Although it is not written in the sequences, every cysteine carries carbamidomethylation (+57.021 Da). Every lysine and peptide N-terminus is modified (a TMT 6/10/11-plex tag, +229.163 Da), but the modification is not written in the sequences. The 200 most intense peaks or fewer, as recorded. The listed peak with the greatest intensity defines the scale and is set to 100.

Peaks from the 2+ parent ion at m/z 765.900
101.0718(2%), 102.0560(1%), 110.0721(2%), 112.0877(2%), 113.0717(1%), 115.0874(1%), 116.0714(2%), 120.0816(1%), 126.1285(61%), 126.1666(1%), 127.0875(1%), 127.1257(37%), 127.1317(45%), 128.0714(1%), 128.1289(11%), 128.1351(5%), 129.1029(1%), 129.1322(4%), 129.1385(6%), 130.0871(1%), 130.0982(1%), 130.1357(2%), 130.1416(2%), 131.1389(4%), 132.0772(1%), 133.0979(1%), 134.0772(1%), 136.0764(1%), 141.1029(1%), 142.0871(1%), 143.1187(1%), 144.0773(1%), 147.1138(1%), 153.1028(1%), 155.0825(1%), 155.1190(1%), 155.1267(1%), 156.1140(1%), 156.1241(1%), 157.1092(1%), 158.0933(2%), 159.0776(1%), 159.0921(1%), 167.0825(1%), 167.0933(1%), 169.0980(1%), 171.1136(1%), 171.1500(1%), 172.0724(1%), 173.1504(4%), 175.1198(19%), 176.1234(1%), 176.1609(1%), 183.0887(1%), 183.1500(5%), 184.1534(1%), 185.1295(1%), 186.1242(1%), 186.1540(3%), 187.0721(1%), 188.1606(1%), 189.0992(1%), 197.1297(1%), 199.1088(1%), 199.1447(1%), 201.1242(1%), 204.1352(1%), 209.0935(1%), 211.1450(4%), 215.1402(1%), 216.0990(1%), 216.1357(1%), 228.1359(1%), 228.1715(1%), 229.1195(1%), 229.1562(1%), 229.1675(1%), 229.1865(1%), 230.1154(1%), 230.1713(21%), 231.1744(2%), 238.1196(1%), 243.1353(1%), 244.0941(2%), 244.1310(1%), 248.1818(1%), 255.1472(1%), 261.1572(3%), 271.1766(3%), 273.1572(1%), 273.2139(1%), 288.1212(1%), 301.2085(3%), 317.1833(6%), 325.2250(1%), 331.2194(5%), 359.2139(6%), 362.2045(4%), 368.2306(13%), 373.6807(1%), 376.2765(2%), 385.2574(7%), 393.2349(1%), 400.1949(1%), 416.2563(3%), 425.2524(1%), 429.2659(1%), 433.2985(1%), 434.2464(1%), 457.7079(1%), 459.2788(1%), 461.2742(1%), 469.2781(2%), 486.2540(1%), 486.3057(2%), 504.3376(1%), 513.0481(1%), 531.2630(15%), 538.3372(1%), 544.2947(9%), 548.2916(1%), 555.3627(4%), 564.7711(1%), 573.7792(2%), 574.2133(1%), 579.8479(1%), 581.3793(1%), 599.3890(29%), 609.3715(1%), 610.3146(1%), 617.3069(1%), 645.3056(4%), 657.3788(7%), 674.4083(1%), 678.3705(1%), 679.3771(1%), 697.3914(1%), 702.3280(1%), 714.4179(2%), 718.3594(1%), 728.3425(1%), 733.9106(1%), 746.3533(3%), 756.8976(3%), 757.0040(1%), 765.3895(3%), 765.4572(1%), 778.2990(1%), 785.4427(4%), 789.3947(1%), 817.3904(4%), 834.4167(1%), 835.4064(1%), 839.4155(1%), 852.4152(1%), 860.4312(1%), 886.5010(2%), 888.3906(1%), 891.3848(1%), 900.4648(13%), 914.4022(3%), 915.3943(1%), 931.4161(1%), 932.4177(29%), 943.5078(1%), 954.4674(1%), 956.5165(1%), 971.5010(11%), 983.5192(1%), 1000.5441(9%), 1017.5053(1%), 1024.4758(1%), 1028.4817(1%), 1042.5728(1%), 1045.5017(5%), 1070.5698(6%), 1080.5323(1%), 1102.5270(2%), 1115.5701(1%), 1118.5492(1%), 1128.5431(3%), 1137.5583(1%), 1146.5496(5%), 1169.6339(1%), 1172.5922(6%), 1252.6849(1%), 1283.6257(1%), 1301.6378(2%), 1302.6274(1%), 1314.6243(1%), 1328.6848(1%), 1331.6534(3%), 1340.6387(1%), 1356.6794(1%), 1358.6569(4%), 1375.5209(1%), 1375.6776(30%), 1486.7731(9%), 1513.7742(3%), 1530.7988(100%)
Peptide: EGDNTADITPLR
Confidence: secure, 99%
Also possible: nothing close
Mods: only the fixed ones | Molecular formula: C61[13C]4H108N17[15N]O24 | Theoretical neutral mass: 1529.7888 Da | Share of listed intensity explained: 69% | Bond coverage: 10 of 11 | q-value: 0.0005 | Source protein: Threonine synthase (thrC, Q0K9F9) | Taxon: Cupriavidus necator
Peak assignments:
* 175.1198 = y1 +R
* 385.2574 = y3 +PL
* 486.3057 = y4 +T
* 599.3890 = y5 +I
* 714.4179 = y6 +D
* 886.5010 = y8 +TA
* 1000.5441 = y9 +N
* 1115.5701 = y10 +D
* 1172.5922 = y11 +G
* 359.2139 = b1 +E
* 531.2630 = b3 +GD
* 645.3056 = b4 +N
* 746.3533 = b5 +T
* 817.3904 = b6 +A
* 932.4177 = b7 +D
* 1045.5017 = b8 +I
* 1146.5496 = b9 +T
* 1356.6794 = b11 +PL
* 157.1092 = y1-H2O
* 158.0933 = y1-NH3
* 271.1766 = y2-NH3
* 368.2306 = y3-NH3
* 469.2781 = y4-NH3
* 581.3793 = y5-H2O
* 697.3914 = y6-NH3
* 983.5192 = y9-NH3
* 728.3425 = b5-H2O
* 914.4022 = b7-H2O
* 915.3943 = b7-NH3
* 1028.4817 = b8-NH3
* 1128.5431 = b9-H2O
* 331.2194 = a1
* 617.3069 = a4
* 718.3594 = a5
* 789.3947 = a6
* 1017.5053 = a8
* 1118.5492 = a9
* 1328.6848 = a11
* 756.8976 = precursor-H2O++
* 1530.7988 = precursor
* 288.1212 = internal TAD
* 102.0560 = E immonium
* 112.0877 = R-NH3 immonium
* 230.1713 = tag ion
* 126.1285 = tag reporter
* 127.1257 = tag reporter
* 127.1317 = tag reporter
* 128.1289 = tag reporter
* 128.1351 = tag reporter
* 129.1322 = tag reporter
* 129.1385 = tag reporter
* 130.1357 = tag reporter
* 130.1416 = tag reporter
* 131.1389 = tag reporter
* 176.1234 = y1 13C
* 231.1744 = tag ion 13C

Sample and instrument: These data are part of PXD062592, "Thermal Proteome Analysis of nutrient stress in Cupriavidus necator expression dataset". The sample material stems from Cupriavidus necator H16. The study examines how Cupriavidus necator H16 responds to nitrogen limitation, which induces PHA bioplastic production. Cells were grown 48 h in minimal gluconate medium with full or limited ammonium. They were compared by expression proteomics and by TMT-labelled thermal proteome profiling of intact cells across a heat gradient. Conditions of this sample: strain: H16; material: cells. Enzymatic digestion was performed using trypsin. Run on Q Exactive. Fragment m/z values are singly charged equivalents where a charge could be assigned, and as recorded otherwise.